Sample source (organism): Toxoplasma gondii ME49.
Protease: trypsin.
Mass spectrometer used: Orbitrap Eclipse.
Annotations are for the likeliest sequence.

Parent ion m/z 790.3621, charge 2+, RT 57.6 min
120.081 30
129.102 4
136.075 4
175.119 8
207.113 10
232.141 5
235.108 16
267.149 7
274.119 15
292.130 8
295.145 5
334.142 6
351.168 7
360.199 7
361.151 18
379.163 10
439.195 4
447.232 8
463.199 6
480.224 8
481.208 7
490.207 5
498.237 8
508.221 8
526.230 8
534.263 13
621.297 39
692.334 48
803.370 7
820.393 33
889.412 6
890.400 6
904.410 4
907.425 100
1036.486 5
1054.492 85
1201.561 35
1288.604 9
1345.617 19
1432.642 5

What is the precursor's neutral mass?
The neutral mass is 1578.710 Da, from (m/z − 1.00728) × 2.

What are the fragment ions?
907.425 y10, 1054.492 y11, 692.334 y8, 621.297 y7, 1201.561 y12, 820.393 y9, 120.081 imm(F), 1345.617 y14, 361.151 b4-H2O, 235.108 b2, 274.119 b3-H2O, 534.263 y6, 207.113 a2, 379.163 b4, 1288.604 y13, 526.230 b5, 292.130 b3, 175.119 y1, 498.237 a5, 447.232 y5, 508.221 b5-H2O, 267.149 int FF-CO, 351.168 a4, 803.370 y9-NH3, 360.199 y4, 890.400 y10-NH3, 889.412 y10-H2O, 1432.642 y15, 295.145 int FF, 1036.486 y11-H2O, 232.141 y2, 439.195 int GSFF

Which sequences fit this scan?
1) FSGSFFSQASSSGAGR: very strong

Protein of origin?
SWI2/SNF2-containing PHD finger protein (TGME49_236970, S8EW83), residues 85 to 100.

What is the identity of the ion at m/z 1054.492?
The annotation at m/z 1054.492 is y11, which stands for the last 11 residues (FSQASSSGAGR), charge 1+.

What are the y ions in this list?
y1, y2, y4, y5, y6, y7, y8, y9, y10, y11, y12, y13, y14 and y15.